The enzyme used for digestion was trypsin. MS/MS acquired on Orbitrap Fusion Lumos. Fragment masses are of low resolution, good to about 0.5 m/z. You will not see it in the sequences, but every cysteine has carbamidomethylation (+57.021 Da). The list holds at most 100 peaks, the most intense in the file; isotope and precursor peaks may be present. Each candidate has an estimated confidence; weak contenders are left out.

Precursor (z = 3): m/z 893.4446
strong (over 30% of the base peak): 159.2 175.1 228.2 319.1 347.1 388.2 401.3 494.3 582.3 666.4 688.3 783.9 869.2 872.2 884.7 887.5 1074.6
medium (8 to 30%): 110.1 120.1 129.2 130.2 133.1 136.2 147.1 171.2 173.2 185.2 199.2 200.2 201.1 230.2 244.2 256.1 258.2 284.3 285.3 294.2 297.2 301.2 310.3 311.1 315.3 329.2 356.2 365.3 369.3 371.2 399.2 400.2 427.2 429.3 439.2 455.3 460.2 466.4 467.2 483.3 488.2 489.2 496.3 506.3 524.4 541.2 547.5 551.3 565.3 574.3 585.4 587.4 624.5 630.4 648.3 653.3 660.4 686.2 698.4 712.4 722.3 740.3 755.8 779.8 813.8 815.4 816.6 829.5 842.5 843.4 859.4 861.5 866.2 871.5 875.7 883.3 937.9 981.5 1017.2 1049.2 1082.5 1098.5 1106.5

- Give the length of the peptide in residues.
  The peptide is 23 residues long.

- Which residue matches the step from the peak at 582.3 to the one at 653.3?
  It works out to 71.0, which fits alanine (A) (residue mass 71.0).

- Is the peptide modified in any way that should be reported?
  Reportable modification: yes; cyclisation to pyroglutamate on the N-terminus and oxidation on M9.

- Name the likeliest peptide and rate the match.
    (pyro)-QAFHDASFM(ox)LRPAHQQQVADILR | 99%

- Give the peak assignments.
  Imm-H = 110.1; Imm-F = 120.1; y(1) = 175.1; y(3) = 401.3; b(4) = 467.2; b(5) = 582.3; y(5) = 587.4; b(6) = 653.3; y(12)^2 = 688.3; b(7) = 740.3; y(20)^3 = 783.9; b(15)^2 = 869.2; y(18)^2 = 1049.2; y(19)^2 = 1106.5